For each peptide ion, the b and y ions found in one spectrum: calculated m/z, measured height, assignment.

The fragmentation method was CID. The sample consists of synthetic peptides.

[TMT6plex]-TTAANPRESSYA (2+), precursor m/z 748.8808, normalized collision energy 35
```text
1244.643,20 [b10]
1166.544,420 [y11]
1065.496,250 [y10]
994.459,300 [y9]
941.537,10 [b7]
923.422,210 [y8]
809.379,410 [y7]
785.435,30 [b6]
712.326,70 [y6]
704.357,519 [b11 2+]
688.383,999 [b5]
622.825,130 [b10 2+]
583.775,10 [y11 2+]
579.309,100 [b9 2+]
574.340,300 [b4]
556.225,30 [y5]
535.793,160 [b8 2+]
503.303,230 [b3]
471.272,210 [b7 2+]
462.215,20 [y8 2+]
432.266,130 [b2]
331.218,130 [b1]
253.118,30 [y2]
```

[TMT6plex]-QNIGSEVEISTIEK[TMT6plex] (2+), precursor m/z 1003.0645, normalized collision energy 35
```text
1647.900,350 [y13]
1629.853,360 [b13]
1533.857,210 [y12]
1500.811,110 [b12]
1420.773,939 [y11]
1387.727,80 [b11]
1363.752,250 [y10]
1286.679,210 [b10]
1276.720,210 [y9]
1199.647,649 [b9]
1147.677,569 [y8]
1086.563,999 [b8]
1048.609,549 [y7]
957.520,519 [b7]
919.566,719 [y6]
858.452,869 [b6]
806.482,989 [y5]
729.409,250 [b5]
719.450,310 [y4]
642.377,260 [b4]
618.402,250 [y3]
585.356,480 [b3]
505.318,480 [y2]
472.272,569 [b2]
376.276,460 [y1]
358.229,240 [b1]
```

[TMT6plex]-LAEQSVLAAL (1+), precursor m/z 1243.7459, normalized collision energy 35
```text
1112.651,929 [b9]
1041.614,999 [b8]
970.577,669 [b7]
857.493,420 [b6]
758.425,180 [b5]
671.393,90 [b4]
543.334,70 [b3]
414.291,20 [b2]
```

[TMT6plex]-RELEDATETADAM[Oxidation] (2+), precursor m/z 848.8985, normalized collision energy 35
```text
1531.744,10 [b12]
1460.707,20 [b11]
1345.680,20 [b10]
1274.643,10 [b9]
1173.595,40 [b8]
1044.552,20 [b7]
943.505,30 [b6]
872.468,180 [b5]
825.329,40 [y8]
766.375,290 [b12 2+]
757.441,70 [b4]
730.857,999 [b11 2+]
673.344,60 [b10 2+]
637.825,40 [b9 2+]
628.398,30 [b3]
587.301,60 [b8 2+]
524.202,10 [y5]
522.780,10 [b7 2+]
515.314,10 [b2]
```

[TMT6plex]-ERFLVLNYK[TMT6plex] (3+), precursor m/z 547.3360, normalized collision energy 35
```text
1264.725,20 [b8]
1125.687,40 [y7]
1101.662,80 [b7]
987.619,120 [b6]
978.619,40 [y6]
874.535,230 [b5]
865.534,90 [y5]
775.466,120 [b4]
766.466,490 [y4]
662.382,20 [b3]
653.382,999 [y3]
641.398,480 [y8 2+]
632.866,270 [b8 2+]
551.335,190 [b7 2+]
539.339,599 [y2]
515.314,60 [b2]
494.313,400 [b6 2+]
437.771,410 [b5 2+]
433.271,10 [y5 2+]
388.237,200 [b4 2+]
383.737,20 [y4 2+]
376.276,659 [y1]
359.213,80 [b1]
331.695,140 [b3 2+]
327.195,30 [y3 2+]
270.173,20 [y2 2+]
258.161,190 [b2 2+]
```

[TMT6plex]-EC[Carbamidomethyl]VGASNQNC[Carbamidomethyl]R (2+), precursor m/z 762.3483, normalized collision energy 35
```text
1349.578,195 [b10]
1189.547,285 [b9]
1165.484,921 [y10]
1075.504,195 [b8]
1005.453,389 [y9]
947.445,272 [b7]
906.385,999 [y8]
849.363,169 [y7]
833.402,285 [b6]
778.326,311 [y6]
746.370,558 [b5]
691.294,182 [y5]
675.333,532 [b4]
618.312,714 [b3]
577.251,130 [y4]
519.243,506 [b2]
449.193,65 [y3]
359.213,376 [b1]
335.150,52 [y2]
```

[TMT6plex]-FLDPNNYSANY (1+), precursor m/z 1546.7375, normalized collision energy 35
```text
1365.664,360 [b10]
1251.621,230 [b9]
1180.584,190 [b8]
1170.506,20 [y10]
1093.552,290 [b7]
1057.422,30 [y9]
942.395,250 [y8]
930.488,150 [b6]
816.445,60 [b5]
605.350,999 [b3]
490.323,60 [b2]
```

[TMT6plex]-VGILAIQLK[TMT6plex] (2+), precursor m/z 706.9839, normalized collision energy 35
```text
1084.729,839 [y8]
1037.692,370 [b8]
1027.708,140 [y7]
924.608,480 [b7]
914.624,999 [y6]
801.540,889 [y5]
796.549,609 [b6]
730.502,559 [y4]
683.465,879 [b5]
617.418,789 [y3]
612.428,789 [b4]
499.344,849 [b3]
489.360,509 [y2]
386.260,430 [b2]
376.276,559 [y1]
329.239,350 [b1]
```

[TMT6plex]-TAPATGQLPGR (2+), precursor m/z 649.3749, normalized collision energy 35
```text
1123.631,50 [b10]
969.557,370 [b8]
967.532,360 [y10]
896.495,999 [y9]
856.473,210 [b7]
799.442,40 [y8]
728.414,90 [b6]
671.393,70 [b5]
627.357,519 [y6]
570.345,100 [b4]
448.751,10 [y9 2+]
442.277,40 [y4]
402.255,410 [b2]
331.218,270 [b1]
329.193,110 [y3]
```

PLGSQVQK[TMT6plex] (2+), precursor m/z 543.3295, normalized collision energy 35
```text
988.599,20 [y7]
875.515,509 [y6]
818.493,130 [y5]
731.461,210 [y4]
710.383,100 [b7]
603.403,649 [y3]
582.325,280 [b6]
504.334,999 [y2]
494.803,140 [y7 2+]
483.256,180 [b5]
438.261,50 [y6 2+]
409.750,20 [y5 2+]
376.276,450 [y1]
366.234,20 [y4 2+]
355.198,80 [b4]
268.166,90 [b3]
211.144,100 [b2]
```

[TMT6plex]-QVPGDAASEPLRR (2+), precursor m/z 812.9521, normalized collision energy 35
```text
1450.785,330 [b12]
1267.675,20 [y12]
1168.607,140 [y11]
1084.547,170 [b9]
1014.533,10 [y9]
955.505,10 [b8]
899.506,589 [y8]
868.473,30 [b7]
828.469,10 [y7]
797.435,80 [b6]
757.432,30 [y6]
726.398,999 [b5]
725.896,340 [b12 2+]
670.399,40 [y5]
634.341,70 [y12 2+]
611.371,60 [b4]
584.807,20 [y11 2+]
554.350,30 [b3]
541.357,150 [y4]
507.770,10 [y9 2+]
457.297,350 [b2]
450.257,10 [y8 2+]
358.229,160 [b1]
```